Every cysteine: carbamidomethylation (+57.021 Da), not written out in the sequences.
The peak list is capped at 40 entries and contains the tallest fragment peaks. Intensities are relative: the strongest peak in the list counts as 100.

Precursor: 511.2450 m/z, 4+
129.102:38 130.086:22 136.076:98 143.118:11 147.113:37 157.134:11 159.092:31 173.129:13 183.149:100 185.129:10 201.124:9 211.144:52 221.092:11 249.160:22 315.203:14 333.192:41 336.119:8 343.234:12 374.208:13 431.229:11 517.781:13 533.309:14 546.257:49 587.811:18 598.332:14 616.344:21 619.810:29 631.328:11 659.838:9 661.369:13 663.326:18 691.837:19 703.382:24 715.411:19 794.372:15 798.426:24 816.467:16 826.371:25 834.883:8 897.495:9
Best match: PLYGDNGSGM[+15.9949]HVHQSIWK
Confidence in the match: fairly confident
Not ruled out: n/a
Modifications: oxidation on M10 | Calculated mass: 2040.9476 Da | Intensity explained: 80% | Bond coverage: 14 of 17 | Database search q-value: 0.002 | Protein match: Glutamine synthetase (glnA, A0AA86E056) | Location: 265-282
Fragment assignments:
129.10 y(1)-H2O
130.09 y(1)-NH3
136.08 imm Y
147.11 y(1)
159.09 imm W
173.13 SI-CO internal
183.15 a(2)
201.12 SI internal
211.14 b(2)
221.09 YG internal
333.19 y(2)
336.12 YGD internal
374.21 b(3)
431.23 b(4)
517.78 y(8)²⁺
533.31 y(4)
546.26 b(5)
587.81 y(10)-CH4SO²⁺
619.81 y(10)²⁺
631.33 y(11)-CH4SO²⁺
659.84 y(12)-CH4SO²⁺
661.37 y(5)
663.33 y(11)²⁺
691.84 y(12)²⁺
798.43 y(6)
826.37 y(15)-NH3²⁺
834.88 y(15)²⁺
897.50 y(7)

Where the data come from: The study covers Sulfurospirillum multivorans and Sulfurospirillum cavolei NBRC 109482. Sample conditions: material: cells; extract: crude extract, short SDS gel cleanup. Enzymatic digestion was performed using trypsin. Spectra were acquired by HCD fragmentation; the instrument was Orbitrap Fusion.